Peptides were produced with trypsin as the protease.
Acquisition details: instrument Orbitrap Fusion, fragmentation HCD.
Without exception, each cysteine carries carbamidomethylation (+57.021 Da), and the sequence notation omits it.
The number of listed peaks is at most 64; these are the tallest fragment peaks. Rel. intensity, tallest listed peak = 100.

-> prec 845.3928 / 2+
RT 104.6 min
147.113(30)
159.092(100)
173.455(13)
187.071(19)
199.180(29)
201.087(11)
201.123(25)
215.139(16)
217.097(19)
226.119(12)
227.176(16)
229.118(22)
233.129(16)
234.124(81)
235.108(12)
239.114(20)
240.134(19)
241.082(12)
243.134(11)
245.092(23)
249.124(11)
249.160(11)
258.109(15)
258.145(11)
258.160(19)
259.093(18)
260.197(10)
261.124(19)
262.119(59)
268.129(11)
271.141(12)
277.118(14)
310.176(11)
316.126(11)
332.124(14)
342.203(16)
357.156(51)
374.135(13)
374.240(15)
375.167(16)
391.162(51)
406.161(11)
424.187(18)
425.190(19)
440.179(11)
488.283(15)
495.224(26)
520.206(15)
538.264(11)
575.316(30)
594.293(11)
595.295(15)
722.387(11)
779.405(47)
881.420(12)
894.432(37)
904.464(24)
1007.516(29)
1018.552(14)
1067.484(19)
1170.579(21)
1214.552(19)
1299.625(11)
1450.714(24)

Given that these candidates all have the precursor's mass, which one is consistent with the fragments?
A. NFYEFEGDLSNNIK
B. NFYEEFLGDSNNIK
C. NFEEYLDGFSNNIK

Answer C: NFEEYLDGFSNNIK.

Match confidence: 99%
Explained peaks:
y1 147.113
a2 234.124
b2-NH3 245.092
y2 260.197
b2 262.119
SNN internal 316.126
b3-NH3 374.135
y3 374.240
b3 391.162
FEE internal 406.161
y4 488.283
b4 520.206
y5 575.316
y6 722.387
y7 779.405
y8 894.432
y9 1007.516
y10 1170.579
y11 1299.625